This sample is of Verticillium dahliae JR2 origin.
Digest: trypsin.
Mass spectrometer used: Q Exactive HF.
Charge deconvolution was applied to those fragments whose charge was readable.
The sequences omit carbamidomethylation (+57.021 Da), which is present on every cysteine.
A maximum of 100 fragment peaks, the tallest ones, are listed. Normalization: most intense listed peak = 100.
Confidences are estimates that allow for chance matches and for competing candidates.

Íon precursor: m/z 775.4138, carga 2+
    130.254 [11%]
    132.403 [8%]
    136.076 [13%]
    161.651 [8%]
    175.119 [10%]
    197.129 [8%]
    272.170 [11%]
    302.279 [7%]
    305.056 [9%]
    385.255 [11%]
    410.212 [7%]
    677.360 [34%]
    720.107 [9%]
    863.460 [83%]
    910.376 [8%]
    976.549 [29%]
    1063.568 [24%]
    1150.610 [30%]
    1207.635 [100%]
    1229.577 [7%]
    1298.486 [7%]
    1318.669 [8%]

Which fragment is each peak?
136.08 immonium Y, 175.12 y1, 197.13 b2-18, 272.17 y2, 385.26 y3, 677.36 y5, 863.46 y7, 976.55 y8, 1063.57 y9, 1150.61 y10, 1207.64 y11, 1318.67 y12-17

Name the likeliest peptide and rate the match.
LTQGSSISVYELPR (99%)

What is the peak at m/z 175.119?
The identity of the m/z 175.119 peak is y1: the last residue (R), charge 1+.